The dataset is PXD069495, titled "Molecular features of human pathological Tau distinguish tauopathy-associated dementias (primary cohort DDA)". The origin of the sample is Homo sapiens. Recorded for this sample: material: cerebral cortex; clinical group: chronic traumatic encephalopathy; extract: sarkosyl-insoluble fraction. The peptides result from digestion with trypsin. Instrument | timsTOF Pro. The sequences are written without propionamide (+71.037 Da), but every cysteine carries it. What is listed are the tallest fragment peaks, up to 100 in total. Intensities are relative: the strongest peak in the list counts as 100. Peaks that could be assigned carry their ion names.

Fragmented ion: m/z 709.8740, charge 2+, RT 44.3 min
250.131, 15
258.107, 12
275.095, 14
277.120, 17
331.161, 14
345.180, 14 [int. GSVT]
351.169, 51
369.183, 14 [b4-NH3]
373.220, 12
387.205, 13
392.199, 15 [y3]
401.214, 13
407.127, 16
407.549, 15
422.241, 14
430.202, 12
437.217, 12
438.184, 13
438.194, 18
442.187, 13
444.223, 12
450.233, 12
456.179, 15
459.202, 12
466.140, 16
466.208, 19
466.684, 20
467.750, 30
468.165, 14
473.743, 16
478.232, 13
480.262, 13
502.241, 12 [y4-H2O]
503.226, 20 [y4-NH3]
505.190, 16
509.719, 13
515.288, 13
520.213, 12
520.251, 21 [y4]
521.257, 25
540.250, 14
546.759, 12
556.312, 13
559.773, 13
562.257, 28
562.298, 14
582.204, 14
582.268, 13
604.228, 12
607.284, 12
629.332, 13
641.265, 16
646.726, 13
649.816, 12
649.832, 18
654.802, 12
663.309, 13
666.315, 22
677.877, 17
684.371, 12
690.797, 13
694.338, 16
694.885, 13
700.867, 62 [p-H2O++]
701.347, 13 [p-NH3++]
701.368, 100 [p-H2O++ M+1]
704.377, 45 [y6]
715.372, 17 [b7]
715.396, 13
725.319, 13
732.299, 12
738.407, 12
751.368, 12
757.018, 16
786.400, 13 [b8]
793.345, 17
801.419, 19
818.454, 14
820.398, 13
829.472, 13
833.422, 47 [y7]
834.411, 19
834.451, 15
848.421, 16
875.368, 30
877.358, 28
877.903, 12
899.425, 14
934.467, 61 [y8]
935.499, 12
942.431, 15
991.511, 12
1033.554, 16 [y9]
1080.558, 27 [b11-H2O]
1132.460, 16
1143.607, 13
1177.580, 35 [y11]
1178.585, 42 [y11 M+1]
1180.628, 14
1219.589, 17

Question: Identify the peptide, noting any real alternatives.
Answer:
1) QIGSVTEAIQACK, very high

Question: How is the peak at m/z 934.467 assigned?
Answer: Peak m/z 934.467 -> y8: the last 8 residues (TEAIQACK), charge 1+.

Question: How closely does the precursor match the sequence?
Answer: The calculated m/z comes out at 709.8690, for an error of +7.0 ppm.